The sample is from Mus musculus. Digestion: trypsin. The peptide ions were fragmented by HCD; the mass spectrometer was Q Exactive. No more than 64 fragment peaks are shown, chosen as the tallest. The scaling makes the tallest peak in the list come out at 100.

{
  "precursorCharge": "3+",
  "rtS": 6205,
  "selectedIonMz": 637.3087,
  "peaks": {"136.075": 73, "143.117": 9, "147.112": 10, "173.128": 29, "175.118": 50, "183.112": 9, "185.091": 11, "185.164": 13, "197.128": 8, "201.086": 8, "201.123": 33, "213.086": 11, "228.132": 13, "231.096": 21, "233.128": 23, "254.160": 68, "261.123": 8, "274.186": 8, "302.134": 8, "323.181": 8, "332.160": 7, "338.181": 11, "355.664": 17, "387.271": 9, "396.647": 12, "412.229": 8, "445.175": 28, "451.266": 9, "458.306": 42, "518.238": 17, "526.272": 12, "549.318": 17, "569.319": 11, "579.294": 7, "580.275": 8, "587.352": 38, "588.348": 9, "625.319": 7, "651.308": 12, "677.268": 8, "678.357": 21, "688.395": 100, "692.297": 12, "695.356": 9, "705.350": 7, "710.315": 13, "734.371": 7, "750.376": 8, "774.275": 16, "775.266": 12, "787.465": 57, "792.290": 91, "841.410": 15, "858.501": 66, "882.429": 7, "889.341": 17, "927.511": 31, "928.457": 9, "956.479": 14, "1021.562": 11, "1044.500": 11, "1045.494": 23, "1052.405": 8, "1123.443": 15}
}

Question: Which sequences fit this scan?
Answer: RPSANC(+47.98)DPYAVTEAIVR
Reliability: 90%

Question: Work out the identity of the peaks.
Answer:
* 136.075 = immonium Y
* 173.128 = VT-CO internal
* 175.118 = y1
* 183.112 = VT-H2O internal
* 185.091 = PS internal
* 201.086 = EA internal
* 201.123 = VT internal
* 213.086 = DP internal
* 231.096 = TE internal
* 233.128 = PY-CO internal
* 254.160 = b2
* 261.123 = PY internal
* 274.186 = y2
* 302.134 = TEA internal
* 323.181 = b3-H2O
* 332.160 = PYA internal
* 387.271 = y3
* 396.647 = b7²⁺
* 412.229 = b4
* 445.175 = b8²⁺
* 458.306 = y4
* 526.272 = b5
* 587.352 = y5
* 677.268 = b6
* 688.395 = y6
* 774.275 = b7-H2O
* 775.266 = b7-NH3
* 787.465 = y7
* 792.290 = b7
* 858.501 = y8
* 889.341 = b8
* 1021.562 = y9
* 1052.405 = b9
* 1123.443 = b10

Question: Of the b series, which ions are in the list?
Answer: b2, b4, b5, b6, b7, b8, b9 and b10.

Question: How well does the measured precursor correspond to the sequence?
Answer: The mass error is +2.2 ppm, as the calculated m/z is 637.3073.